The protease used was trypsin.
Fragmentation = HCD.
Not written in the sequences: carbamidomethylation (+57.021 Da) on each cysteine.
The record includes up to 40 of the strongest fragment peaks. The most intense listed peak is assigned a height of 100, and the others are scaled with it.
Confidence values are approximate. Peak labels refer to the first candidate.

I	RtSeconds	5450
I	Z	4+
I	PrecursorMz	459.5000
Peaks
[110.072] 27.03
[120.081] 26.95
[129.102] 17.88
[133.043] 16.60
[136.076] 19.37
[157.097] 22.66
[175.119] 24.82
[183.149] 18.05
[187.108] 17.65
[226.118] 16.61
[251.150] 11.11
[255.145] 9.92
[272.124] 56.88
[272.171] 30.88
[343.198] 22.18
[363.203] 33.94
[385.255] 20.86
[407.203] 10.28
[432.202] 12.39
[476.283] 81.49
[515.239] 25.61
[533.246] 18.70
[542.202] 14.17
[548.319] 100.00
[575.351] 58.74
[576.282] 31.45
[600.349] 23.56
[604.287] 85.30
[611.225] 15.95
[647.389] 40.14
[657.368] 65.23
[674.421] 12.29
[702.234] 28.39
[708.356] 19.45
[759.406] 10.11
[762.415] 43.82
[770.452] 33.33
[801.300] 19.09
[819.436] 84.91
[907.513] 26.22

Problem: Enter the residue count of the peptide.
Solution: 17 residues in total.

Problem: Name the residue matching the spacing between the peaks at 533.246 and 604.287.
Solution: The difference is 71.041, which corresponds to alanine (A), residue mass 71.037.

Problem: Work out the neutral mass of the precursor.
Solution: M = (m/z − 1.00728) × 4 = 1833.971 Da.

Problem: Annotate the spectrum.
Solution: 175.119 is y1, 600.349 is y5, 657.368 is y6, 770.452 is y7, 907.513 is y8, 432.202 is b4, 533.246 is b5, 604.287 is b6, 759.406 is y14-NH3^2, 515.239 is b5-H2O, 110.072 is immonium H

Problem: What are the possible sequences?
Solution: RSGMTAVPQHLGPSLQR (high, 99%)

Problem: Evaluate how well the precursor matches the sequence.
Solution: Calculation gives m/z 459.4981, hence an error of +4.2 ppm.

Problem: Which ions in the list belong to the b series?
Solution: b4, b5 and b6.

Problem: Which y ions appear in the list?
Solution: y1, y5, y6, y7 and y8.